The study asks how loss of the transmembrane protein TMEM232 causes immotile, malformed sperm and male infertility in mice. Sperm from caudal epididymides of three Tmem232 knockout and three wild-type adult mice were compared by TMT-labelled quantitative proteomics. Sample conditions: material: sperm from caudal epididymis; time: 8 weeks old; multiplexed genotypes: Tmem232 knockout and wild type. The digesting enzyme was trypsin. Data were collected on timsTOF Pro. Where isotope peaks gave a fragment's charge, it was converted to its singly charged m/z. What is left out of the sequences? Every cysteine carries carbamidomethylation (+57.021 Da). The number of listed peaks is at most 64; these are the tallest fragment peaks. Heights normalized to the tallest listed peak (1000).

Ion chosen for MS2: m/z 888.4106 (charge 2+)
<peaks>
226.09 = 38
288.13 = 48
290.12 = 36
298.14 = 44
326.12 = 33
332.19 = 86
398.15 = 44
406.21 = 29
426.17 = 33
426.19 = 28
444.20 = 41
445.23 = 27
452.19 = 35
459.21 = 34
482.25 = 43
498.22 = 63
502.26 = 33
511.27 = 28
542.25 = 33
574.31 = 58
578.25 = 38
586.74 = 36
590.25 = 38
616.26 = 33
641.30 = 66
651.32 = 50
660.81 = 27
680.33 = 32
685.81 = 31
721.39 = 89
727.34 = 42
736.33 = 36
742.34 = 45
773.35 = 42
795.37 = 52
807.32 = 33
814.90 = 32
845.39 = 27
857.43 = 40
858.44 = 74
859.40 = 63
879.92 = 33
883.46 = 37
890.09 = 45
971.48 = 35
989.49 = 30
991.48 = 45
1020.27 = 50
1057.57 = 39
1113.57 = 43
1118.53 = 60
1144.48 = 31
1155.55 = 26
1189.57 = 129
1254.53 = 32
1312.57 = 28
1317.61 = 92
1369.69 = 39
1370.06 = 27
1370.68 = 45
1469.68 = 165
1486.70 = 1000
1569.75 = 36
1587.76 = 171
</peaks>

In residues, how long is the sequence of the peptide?
16 residues long.

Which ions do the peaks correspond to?
332.19 y3 | 574.31 y5 | 721.39 y6 | 858.44 y7 | 989.49 y8 | 1118.53 y9 | 1189.57 y10 | 1486.70 y13 | 1587.76 y14 | 290.12 b3 | 971.48 y8-H2O | 1469.68 y13-NH3 | 1569.75 y14-H2O | 298.14 PAE internal | 398.15 EMH internal | 498.22 PAEAE internal

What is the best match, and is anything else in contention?
* GMTPAEAEMHFLENAK, 0.99

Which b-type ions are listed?
b3.

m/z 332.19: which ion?
The peak at m/z 332.19 is the ion y3, which here means the last 3 residues (NAK), charge 1+.

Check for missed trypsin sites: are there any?
No, none.